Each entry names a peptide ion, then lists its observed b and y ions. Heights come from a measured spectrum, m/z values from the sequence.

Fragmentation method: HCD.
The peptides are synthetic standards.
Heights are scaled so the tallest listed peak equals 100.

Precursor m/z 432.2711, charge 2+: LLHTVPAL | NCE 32
[132.102, 100] (y1)
[203.139, 15] (y2)
[227.175, 1] (b2)
[282.679, 2] (b5++)
[300.192, 30] (y3)
[331.205, 8] (b6++)
[364.234, 39] (b3)
[465.282, 43] (b4)
[564.350, 59] (b5)
[661.403, 5] (b6)
[732.440, 16] (b7)

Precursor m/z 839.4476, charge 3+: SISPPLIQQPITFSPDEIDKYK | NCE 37
[147.113, 17] (y1)
[201.123, 89] (b2)
[288.155, 22] (b3)
[310.176, 45] (y2)
[438.271, 56] (y3)
[482.261, 3] (b5)
[504.256, 26] (y8++)
[547.772, 12] (y9++)
[553.298, 51] (y4)
[595.345, 4] (b6)
[666.382, 20] (y5)
[708.429, 4] (b7)
[795.425, 38] (y6)
[910.452, 26] (y7)
[964.546, 3] (b9)
[1007.504, 100] (y8)
[1094.536, 45] (y9)
[1115.094, 7] (y19++)
[1241.605, 27] (y10)
[1342.652, 40] (y11)
[1455.737, 4] (y12)
[1552.789, 36] (y13)

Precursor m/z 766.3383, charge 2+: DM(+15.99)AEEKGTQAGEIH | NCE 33
[156.077, 100] (y1)
[263.070, 25] (b2)
[269.161, 27] (y2)
[334.107, 14] (b3)
[398.203, 3] (y3)
[455.225, 9] (y4)
[463.149, 9] (b4)
[470.746, 2] (y9++)
[526.262, 9] (y5)
[535.267, 3] (y10++)
[539.229, 1] (b10++)
[567.740, 2] (b11++)
[592.192, 4] (b5)
[599.789, 3] (y11++)
[632.262, 2] (b12++)
[635.307, 9] (y12++)
[654.321, 3] (y6)
[708.825, 6] (y13++)
[720.287, 1] (b6)
[755.368, 3] (y7)
[777.308, 2] (b7)
[812.390, 19] (y8)
[878.356, 2] (b8)
[940.485, 9] (y9)
[1006.415, 2] (b9)
[1069.527, 6] (y10)
[1198.570, 3] (y11)
[1263.516, 4] (b12)
[1269.607, 3] (y12)
[1376.600, 2] (b13)

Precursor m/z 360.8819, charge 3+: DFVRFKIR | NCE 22
[175.119, 2] (y1)
[263.103, 5] (b2)
[288.203, 7] (y2)
[360.237, 13] (y5++)
[409.772, 100] (y6++)
[416.298, 2] (y3)
[483.306, 13] (y7++)
[563.366, 1] (y4)

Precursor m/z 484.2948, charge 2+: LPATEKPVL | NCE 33
[132.102, 12] (y1)
[211.144, 17] (b2)
[231.170, 4] (y2)
[282.181, 5] (b3)
[328.223, 32] (y3)
[369.213, 2] (b7++)
[383.229, 1] (b4)
[418.747, 36] (b8++)
[427.753, 100] (y8++)
[456.318, 15] (y4)
[512.271, 2] (b5)
[585.361, 7] (y5)
[640.366, 4] (b6)
[686.408, 38] (y6)
[737.419, 1] (b7)
[757.445, 46] (y7)
[836.488, 3] (b8)
[854.498, 14] (y8)

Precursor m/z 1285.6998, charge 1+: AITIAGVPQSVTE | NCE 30
[185.128, 2] (b2)
[249.108, 7] (y2)
[286.176, 8] (b3)
[399.260, 3] (b4)
[435.209, 3] (y4)
[470.297, 3] (b5)
[527.319, 9] (b6)
[563.267, 2] (y5)
[626.387, 6] (b7)
[660.320, 100] (y6)
[759.388, 3] (y7)

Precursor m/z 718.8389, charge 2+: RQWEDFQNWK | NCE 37
[147.113, 25] (y1)
[285.167, 12] (b2)
[333.192, 28] (y2)
[358.162, 3] (b5++)
[431.696, 2] (b6++)
[447.235, 9] (y3)
[471.246, 6] (b3)
[600.289, 18] (b4)
[715.316, 100] (b5)
[722.362, 4] (y5)
[862.384, 29] (b6)
[990.443, 31] (b7)
[1104.486, 44] (b8)
[1290.565, 3] (b9)